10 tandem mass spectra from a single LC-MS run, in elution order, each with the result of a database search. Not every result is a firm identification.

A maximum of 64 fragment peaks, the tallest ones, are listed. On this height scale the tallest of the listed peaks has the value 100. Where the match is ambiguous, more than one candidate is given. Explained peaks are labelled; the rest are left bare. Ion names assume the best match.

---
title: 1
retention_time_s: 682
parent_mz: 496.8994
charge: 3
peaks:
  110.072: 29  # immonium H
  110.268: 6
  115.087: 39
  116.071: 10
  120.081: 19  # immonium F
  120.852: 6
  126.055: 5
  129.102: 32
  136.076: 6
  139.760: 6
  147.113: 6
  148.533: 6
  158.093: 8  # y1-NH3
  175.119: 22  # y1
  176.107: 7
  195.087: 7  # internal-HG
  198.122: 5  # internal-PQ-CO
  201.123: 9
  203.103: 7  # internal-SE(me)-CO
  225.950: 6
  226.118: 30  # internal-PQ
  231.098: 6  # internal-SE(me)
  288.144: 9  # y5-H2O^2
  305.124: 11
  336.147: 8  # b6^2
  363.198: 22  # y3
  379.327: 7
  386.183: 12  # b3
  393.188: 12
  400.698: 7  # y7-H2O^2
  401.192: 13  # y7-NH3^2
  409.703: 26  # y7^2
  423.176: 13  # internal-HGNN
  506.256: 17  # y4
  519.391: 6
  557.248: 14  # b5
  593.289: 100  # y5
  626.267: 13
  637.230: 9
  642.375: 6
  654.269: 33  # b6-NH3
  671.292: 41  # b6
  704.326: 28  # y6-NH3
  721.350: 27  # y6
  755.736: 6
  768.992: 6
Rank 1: FTHGNNPQSE(me)TSR
How sure: 90%
Mods: methylation on E10 | Precursor mass error: +0.7 ppm | Share of listed intensity explained: 70% | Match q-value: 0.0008 | Protein's organism: Diaphorina citri

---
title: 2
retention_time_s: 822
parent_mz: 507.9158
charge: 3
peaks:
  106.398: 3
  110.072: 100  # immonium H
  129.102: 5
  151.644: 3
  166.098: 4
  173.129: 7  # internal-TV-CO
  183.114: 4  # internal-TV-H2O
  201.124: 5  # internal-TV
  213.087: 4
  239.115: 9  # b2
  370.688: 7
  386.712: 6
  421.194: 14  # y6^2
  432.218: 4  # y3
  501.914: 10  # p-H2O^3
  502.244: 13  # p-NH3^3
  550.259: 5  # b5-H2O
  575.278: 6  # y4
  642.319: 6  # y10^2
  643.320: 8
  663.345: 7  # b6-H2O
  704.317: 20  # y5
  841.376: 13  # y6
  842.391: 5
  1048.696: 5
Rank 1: HTVETLHEE(me)QER
How sure: 35%

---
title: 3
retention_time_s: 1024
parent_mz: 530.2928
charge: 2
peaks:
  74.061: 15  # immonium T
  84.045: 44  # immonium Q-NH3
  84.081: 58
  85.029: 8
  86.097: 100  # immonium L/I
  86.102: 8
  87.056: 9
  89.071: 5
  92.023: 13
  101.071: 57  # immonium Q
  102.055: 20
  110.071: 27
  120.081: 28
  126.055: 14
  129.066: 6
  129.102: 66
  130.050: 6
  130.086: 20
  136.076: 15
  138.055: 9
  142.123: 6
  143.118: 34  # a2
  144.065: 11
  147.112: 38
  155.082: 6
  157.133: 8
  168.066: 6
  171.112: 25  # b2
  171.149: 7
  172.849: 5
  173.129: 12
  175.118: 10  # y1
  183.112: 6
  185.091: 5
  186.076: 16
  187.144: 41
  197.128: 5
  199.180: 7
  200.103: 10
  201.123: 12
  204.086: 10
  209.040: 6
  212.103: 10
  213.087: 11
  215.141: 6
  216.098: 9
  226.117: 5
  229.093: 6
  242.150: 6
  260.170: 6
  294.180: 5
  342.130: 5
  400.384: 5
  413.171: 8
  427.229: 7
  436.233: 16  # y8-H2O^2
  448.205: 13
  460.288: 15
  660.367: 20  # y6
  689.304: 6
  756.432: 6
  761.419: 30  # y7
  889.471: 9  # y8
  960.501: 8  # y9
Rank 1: VAQTE(me)ASLAR
How sure: 55%
Close rivals: VAQTEASLAR(me) (prob. 25%)

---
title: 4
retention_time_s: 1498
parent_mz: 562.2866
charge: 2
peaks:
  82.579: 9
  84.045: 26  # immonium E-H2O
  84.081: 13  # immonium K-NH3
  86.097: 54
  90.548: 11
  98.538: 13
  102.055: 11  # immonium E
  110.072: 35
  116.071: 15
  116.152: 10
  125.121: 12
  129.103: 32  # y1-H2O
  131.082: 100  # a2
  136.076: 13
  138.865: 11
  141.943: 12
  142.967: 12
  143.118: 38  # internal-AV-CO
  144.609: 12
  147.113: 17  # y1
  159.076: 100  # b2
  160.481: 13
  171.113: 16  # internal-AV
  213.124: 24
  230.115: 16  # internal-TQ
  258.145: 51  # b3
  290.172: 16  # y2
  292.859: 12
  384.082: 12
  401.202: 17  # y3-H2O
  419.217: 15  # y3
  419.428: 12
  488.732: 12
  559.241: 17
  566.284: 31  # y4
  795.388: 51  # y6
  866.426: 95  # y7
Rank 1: SAVATQFEE(me)K
How sure: 85%
Mods: methylation on E9 | Precursor mass error: +2.6 ppm | Share of listed intensity explained: 67% | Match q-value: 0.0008 | Protein's organism: Diaphorina citri

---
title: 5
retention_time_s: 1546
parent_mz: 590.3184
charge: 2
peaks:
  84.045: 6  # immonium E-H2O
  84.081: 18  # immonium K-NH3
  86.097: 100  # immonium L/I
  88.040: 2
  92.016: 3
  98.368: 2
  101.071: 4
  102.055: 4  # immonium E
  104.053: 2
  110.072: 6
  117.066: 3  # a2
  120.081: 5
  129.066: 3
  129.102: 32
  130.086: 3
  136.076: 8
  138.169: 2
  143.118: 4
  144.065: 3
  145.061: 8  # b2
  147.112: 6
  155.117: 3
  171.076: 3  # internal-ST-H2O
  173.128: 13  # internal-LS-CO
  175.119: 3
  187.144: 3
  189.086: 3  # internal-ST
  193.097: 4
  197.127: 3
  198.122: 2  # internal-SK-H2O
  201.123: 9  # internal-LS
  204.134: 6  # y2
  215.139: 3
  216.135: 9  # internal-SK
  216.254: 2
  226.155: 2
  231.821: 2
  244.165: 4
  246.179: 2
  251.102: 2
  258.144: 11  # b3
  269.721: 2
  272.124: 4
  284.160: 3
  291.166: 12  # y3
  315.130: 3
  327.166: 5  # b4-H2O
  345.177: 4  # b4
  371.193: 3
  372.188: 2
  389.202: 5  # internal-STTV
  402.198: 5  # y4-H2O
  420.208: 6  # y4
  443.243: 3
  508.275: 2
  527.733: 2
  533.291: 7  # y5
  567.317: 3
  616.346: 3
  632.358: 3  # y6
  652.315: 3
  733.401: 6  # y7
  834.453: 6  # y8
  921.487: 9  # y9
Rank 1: SGLSTTVIESKG selected as M+1
How sure: 99%
Mods: none | Share of listed intensity explained: 63% | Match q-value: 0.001 | Protein's organism: Diaphorina citri

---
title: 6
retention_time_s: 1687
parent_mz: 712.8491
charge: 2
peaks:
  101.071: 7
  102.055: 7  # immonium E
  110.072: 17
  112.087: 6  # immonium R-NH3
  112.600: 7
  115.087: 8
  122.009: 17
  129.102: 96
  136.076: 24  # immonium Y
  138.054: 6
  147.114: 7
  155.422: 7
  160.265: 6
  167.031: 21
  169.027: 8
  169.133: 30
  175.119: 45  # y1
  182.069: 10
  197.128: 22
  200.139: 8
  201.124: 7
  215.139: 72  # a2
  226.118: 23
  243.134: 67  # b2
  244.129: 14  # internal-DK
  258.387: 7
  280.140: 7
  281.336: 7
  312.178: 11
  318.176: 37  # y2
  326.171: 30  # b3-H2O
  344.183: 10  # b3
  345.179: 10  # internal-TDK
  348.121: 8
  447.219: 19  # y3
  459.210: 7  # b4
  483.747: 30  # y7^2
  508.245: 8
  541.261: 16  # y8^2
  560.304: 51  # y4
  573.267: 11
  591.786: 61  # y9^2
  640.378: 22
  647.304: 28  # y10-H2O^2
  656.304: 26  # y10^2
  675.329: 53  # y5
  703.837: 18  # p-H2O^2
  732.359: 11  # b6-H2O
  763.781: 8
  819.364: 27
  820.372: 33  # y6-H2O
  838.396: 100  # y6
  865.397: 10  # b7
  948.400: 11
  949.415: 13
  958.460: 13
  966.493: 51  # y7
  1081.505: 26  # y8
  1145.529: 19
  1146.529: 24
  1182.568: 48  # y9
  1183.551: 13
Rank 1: LETDKYDLEE(me)R
How sure: 80%
Close rivals: LETDKYDLE(me)ER (prob. 5%)

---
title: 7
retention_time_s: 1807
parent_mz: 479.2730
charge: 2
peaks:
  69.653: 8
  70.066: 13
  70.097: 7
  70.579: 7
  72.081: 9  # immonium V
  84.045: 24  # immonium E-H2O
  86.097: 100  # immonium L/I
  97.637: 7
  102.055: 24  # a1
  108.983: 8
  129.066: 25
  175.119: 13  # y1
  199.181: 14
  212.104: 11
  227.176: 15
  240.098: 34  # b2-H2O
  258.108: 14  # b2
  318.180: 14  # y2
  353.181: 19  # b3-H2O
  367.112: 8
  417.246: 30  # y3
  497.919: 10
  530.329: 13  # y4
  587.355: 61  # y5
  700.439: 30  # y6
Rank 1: EQLGIVE(me)R
How sure: 90%
Mods: methylation on E7 | Precursor mass error: +2.5 ppm | Share of listed intensity explained: 74% | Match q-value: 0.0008 | Protein's organism: Diaphorina citri

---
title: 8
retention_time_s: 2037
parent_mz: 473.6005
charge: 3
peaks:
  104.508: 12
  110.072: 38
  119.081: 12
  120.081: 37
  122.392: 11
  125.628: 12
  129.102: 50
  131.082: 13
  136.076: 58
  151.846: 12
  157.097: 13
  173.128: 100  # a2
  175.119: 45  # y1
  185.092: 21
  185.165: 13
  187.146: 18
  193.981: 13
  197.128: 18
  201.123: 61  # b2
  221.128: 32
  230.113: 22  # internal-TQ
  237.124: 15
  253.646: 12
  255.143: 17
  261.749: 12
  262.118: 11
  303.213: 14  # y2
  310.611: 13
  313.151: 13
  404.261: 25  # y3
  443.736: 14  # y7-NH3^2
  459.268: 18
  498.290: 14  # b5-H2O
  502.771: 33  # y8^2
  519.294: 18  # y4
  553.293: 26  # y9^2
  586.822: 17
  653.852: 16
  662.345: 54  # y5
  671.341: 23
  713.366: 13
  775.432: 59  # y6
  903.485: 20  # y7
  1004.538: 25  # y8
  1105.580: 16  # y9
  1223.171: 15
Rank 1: ISLTTQLE(me)DTKR
How sure: 85%
Mods: methylation on E8 | Precursor mass error: +1.4 ppm | Share of listed intensity explained: 49% | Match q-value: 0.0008

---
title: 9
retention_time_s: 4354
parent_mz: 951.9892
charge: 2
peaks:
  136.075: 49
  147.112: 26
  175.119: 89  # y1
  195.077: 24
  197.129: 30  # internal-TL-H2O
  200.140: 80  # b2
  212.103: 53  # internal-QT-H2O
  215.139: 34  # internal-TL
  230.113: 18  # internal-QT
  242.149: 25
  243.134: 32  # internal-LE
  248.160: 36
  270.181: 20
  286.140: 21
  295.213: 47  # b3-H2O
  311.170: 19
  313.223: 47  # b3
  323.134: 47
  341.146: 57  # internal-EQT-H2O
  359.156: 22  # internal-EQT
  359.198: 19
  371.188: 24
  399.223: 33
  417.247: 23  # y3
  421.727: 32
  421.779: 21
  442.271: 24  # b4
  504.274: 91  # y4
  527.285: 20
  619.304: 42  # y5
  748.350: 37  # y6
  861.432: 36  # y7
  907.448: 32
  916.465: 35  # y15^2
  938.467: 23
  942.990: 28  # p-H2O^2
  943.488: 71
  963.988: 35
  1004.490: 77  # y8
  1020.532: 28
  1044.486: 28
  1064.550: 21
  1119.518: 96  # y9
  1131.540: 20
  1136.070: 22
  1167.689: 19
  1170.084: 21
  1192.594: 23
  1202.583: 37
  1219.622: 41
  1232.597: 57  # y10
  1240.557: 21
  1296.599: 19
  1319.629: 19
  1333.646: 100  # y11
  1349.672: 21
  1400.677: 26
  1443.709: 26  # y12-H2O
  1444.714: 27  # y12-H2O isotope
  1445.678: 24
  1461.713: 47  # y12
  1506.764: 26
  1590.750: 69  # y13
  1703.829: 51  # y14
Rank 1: AKLEQTLDE(me)LEDSLER
How sure: 90%
Mods: methylation on E9 | Precursor mass error: +3.0 ppm | Share of listed intensity explained: 58% | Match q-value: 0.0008 | Protein's organism: Diaphorina citri

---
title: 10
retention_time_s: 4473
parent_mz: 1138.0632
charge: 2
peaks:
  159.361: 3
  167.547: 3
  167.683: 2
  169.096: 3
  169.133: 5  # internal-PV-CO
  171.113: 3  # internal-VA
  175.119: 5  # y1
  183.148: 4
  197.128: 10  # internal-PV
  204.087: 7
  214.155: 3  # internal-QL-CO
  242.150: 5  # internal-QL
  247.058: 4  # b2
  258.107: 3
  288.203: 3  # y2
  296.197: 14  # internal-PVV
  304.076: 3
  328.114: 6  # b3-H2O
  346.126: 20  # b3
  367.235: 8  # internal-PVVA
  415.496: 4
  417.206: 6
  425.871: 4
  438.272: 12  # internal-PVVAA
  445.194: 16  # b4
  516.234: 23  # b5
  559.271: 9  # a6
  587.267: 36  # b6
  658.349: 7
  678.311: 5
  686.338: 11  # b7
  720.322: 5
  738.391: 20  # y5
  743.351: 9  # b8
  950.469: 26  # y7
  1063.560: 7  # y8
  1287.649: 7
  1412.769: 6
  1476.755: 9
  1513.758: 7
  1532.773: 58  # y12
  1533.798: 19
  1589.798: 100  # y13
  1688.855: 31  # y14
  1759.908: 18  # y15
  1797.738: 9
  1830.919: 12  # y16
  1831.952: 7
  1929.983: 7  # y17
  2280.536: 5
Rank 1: C(mmts)PVVAAVGPTE(me)QLPDYTWLR
How sure: 85%
Mods: methylthio (MMTS) blocking on C1 and methylation on E11 | Precursor mass error: -2.6 ppm | Share of listed intensity explained: 79% | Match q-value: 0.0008 | Protein's organism: Diaphorina citri

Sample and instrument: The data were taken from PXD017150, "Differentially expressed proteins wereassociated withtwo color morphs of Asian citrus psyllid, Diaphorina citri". organism=Diaphorina citri. The digestion used trypsin. What were the spectra measured on? Q Exactive.